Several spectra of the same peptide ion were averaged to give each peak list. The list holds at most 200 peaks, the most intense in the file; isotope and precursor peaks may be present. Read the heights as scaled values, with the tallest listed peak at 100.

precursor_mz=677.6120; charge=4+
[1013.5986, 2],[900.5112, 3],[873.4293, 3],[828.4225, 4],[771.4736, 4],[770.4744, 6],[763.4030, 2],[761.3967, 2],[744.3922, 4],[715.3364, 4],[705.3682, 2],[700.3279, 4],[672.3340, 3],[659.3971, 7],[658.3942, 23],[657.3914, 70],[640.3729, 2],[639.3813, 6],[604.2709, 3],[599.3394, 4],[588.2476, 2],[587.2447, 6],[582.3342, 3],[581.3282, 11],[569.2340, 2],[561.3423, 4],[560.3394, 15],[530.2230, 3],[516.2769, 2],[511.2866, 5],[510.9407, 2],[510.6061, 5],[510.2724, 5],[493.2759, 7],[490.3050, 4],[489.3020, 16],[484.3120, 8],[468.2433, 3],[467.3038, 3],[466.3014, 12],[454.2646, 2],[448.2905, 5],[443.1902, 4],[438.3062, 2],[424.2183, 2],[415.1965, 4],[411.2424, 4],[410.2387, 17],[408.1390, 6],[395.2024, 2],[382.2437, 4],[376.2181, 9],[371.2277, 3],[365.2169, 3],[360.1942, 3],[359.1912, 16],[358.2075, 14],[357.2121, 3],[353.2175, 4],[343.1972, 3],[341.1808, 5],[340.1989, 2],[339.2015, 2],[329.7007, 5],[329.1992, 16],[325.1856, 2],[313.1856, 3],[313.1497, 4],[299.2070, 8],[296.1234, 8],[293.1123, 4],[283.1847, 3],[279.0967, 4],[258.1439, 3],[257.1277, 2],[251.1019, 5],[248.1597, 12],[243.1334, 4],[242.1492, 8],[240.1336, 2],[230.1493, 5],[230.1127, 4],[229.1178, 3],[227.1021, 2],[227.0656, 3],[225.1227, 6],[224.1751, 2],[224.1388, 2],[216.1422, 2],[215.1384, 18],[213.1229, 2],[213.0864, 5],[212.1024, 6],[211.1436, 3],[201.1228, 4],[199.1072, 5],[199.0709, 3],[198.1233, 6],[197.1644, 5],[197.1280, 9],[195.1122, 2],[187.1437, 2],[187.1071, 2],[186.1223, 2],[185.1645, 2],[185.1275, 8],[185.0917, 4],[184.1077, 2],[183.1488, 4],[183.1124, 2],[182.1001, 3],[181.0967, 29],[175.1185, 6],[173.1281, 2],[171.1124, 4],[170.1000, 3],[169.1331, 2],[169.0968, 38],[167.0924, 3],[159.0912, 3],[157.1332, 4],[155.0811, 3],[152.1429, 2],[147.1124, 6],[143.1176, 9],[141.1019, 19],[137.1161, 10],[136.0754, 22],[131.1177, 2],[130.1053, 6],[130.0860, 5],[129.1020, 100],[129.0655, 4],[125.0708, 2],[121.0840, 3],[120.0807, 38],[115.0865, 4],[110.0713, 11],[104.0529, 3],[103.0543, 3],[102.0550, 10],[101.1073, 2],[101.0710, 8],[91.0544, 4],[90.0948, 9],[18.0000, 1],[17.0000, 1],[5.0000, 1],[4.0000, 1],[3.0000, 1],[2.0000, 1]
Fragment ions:
| m/z | ion |
|---|---|
| 147.1124 | y1 |
| 248.1597 | y2 |
| 376.2181 | y3 |
| 489.3020 | y4 |
| 560.3394 | y5 |
| 657.3914 | y6 |
| 329.1992 | y6(2+) |
| 770.4744 | y7 |
| 243.1334 | b2 |
| 371.2277 | b3 |
| 484.3120 | b4 |
| 599.3394 | b5 |
| 129.1020 | y1-18 |
| 130.0860 | y1-17 |
| 230.1493 | y2-18 |
| 358.2075 | y3-18 |
| 359.1912 | y3-17 |
| 639.3813 | y6-18 |
| 225.1227 | b2-18 |
| 353.2175 | b3-18 |
| 466.3014 | b4-18 |
| 581.3282 | b5-18 |
| 744.3922 | b6-18 |
| 873.4293 | b7-18 |
| 102.0550 | a1 |
| 215.1384 | a2 |
| 141.1019 | int. PA-28 |
| 143.1176 | int. GI-28 |
| 157.1332 | int. AL-28 |
| 169.0968 | int. PA |
| 171.1124 | int. GI |
| 183.1488 | int. IP-28 |
| 185.1275 | int. AL |
| 201.1228 | int. LD-28 |
| 211.1436 | int. IP |
| 212.1024 | int. QT-18 |
| 229.1178 | int. LD |
| 230.1127 | int. QT |
| 242.1492 | int. LQ |
| 251.1019 | int. DY-28 |
| 279.0967 | int. DY |
| 293.1123 | int. YE |
| 313.1856 | int. ALQ |
| 325.1856 | int. LQT-18 |
| 343.1972 | int. LQT |
| 357.2121 | int. KLD |
| 408.1390 | int. DYE |
| 410.2387 | int. PALQ |
| 511.2866 | int. PALQT |
| 101.0710 | immonium Q |
| 101.1073 | immonium K |
| 104.0529 | immonium M |
| 120.0807 | immonium F |
| 136.0754 | immonium Y |
| 121.0840 | immonium F isotope |
| 130.1053 | y1-18 isotope |
| 170.1000 | int. PA isotope |
| 216.1422 | a2 isotope |
| 329.7007 | y6(2+) isotope |
| 360.1942 | y3-17 isotope |
| 411.2424 | int. PALQ isotope |
| 467.3038 | b4-18 isotope |
| 490.3050 | y4 isotope |
| 561.3423 | y5 isotope |
| 582.3342 | b5-18 isotope |
| 658.3942 | y6 isotope |
| 659.3971 | y6 2nd isotope |
| 771.4736 | y7 isotope |
Shortlist:
#1 ELKLDYELKPM[Oxidation]DFS[Acetyl]GIIPALQTK (firm)
Modifications: oxidation on M11 and acetylation on S14; Elemental formula: C124H199N27O38S; Monoisotopic mass: 2706.4190 Da; Matched intensity: 70%; Protein's organism: Escherichia coli

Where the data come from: The biological source of the sample is Escherichia coli. The technique used to fragment the peptides was HCD.